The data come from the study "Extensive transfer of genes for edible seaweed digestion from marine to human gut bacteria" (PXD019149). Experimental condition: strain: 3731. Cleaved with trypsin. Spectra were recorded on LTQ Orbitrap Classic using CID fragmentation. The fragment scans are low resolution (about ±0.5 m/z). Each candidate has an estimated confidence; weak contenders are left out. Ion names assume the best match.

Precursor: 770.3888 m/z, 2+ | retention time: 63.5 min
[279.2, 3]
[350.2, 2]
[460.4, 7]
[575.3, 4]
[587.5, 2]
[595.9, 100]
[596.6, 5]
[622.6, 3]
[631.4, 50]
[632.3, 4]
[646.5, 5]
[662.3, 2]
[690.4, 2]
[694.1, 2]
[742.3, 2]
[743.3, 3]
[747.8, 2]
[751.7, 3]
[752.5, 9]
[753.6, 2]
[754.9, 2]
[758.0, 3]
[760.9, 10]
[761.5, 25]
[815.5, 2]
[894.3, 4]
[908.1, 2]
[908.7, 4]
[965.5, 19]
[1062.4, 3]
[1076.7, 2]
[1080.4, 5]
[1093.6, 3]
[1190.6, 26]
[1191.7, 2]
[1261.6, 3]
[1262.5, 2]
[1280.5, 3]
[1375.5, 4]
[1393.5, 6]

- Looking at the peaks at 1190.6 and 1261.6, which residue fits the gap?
  Peak-to-peak difference 71.0; matches alanine (A), residue mass 71.0.

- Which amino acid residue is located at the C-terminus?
  Lysine (K).

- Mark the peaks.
  279.2 -> b2 | 350.2 -> b3 | 460.4 -> y4 | 575.3 -> b5 | 595.9 -> y11^2+ | 631.4 -> y12^2+ | 646.5 -> y6 | 894.3 -> b8 | 908.7 -> y8 | 965.5 -> y9 | 1062.4 -> b10-18 | 1076.7 -> y10-17 | 1080.4 -> b10 | 1093.6 -> y10 | 1190.6 -> y11 | 1191.7 -> y11 M+1 | 1261.6 -> y12 | 1280.5 -> b12 | 1375.5 -> b13-18 | 1393.5 -> b13

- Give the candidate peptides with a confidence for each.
  YDAPQGFDSVSLLK (high, 99%)

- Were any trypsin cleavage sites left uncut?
  Missed cleavages: none.

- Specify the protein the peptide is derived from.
  Ferritin (BatF92_03190, A0A0P0EWR5), residues 95 to 108.

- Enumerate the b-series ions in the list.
  b2, b3, b5, b8, b10, b12 and b13.

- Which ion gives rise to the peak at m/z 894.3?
  The annotation at m/z 894.3 is b8, which stands for the first 8 residues (YDAPQGFD), charge 1+.